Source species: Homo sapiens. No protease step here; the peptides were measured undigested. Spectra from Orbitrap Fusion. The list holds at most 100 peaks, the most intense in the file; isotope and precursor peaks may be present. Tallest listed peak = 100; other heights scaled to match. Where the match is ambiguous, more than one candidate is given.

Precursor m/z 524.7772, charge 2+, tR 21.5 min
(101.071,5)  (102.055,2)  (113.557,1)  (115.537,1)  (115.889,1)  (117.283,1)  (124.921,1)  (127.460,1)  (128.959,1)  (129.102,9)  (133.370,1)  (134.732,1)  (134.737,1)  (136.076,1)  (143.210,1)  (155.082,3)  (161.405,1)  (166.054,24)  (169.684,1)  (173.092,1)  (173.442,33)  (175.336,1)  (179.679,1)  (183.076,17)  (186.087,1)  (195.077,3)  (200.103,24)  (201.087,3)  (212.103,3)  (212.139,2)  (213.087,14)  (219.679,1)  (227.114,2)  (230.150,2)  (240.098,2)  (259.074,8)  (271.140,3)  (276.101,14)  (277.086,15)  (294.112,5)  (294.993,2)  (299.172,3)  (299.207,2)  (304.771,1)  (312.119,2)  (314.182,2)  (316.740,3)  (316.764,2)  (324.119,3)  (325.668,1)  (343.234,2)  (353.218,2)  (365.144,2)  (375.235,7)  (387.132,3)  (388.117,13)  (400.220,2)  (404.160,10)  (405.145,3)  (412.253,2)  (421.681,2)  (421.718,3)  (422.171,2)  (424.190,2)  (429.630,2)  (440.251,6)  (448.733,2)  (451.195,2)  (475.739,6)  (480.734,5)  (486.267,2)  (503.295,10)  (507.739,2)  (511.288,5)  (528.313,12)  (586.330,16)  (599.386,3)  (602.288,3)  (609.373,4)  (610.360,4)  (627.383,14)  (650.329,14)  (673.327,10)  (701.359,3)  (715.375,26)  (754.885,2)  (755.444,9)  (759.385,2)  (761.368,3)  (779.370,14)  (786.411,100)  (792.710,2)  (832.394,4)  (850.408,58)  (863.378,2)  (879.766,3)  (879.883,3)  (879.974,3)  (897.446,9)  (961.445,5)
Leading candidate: KTINAVQQM[+15.9949] (confidence 0.99)
Calculated monoisotopic mass: 1047.5383 Da; Error: +1.5 ppm; Bonds covered: 6 of 8; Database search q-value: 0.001; Species: Homo sapiens; Order not fixed by the main ion series: K1-T2, N4-A5
Matched peaks:
immonium Q 101.07
y1-CH4SO 102.06
y1 166.05
b2-H2O 212.14
b2 230.15
y2-H2O 276.10
y2-NH3 277.09
y2 294.11
b3 343.23
y3-H2O 404.16
y3-NH3 405.15
y3 422.17
b4-NH3 440.25
b5-NH3 511.29
b5 528.31
a6 599.39
b6-H2O 609.37
b6-NH3 610.36
b6 627.38
b7 755.44